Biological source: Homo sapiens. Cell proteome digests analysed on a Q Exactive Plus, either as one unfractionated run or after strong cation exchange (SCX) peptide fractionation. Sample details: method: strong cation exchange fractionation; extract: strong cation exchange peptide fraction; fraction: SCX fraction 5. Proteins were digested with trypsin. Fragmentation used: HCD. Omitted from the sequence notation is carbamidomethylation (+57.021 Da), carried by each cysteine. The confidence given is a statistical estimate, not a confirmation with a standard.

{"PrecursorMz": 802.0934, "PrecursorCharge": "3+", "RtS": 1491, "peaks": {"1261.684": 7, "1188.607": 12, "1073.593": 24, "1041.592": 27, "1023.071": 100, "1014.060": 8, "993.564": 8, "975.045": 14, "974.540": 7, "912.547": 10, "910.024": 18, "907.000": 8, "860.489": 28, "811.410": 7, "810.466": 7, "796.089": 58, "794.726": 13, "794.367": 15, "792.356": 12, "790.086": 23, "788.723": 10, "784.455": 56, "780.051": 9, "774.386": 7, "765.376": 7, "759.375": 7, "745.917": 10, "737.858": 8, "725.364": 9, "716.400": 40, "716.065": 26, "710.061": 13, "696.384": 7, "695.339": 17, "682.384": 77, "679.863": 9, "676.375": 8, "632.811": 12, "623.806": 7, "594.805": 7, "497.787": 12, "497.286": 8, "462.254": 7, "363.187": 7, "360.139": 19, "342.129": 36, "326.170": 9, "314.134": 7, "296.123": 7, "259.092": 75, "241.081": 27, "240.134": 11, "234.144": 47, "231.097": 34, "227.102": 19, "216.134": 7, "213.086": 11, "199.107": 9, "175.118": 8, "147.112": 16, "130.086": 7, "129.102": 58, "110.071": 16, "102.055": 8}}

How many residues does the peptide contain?
21 residues in total.

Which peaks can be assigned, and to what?
mz,ion
147.112,y1
234.144,y2
363.187,y3
462.254,y4
784.455,y7
912.547,y8
1041.592,y9
696.384,y12(2+)
745.917,y13(2+)
860.489,y15(2+)
910.024,y16(2+)
974.540,y17(2+)
1023.071,y18(2+)
682.384,y18(3+)
1073.593,y19(2+)
716.065,y19(3+)
259.092,b2
360.139,b3
632.811,b11(2+)
129.102,y1-H2O
130.086,y1-NH3
216.134,y2-H2O
1014.060,y18-H2O(2+)
241.081,b2-H2O
342.129,b3-H2O
623.806,b11-H2O(2+)
737.858,b13-H2O(2+)
102.055,a1
231.097,a2
796.089,p-H2O(3+)
199.107,int. TP
227.102,int. PE
326.170,int. PEV
110.071,Imm-H
716.400,y19(3+) M+1
975.045,y17(2+) M+1

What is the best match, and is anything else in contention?
EETPEVTKVNHVEKPPKVESK
Reliability: 99%
Other possibilities: none found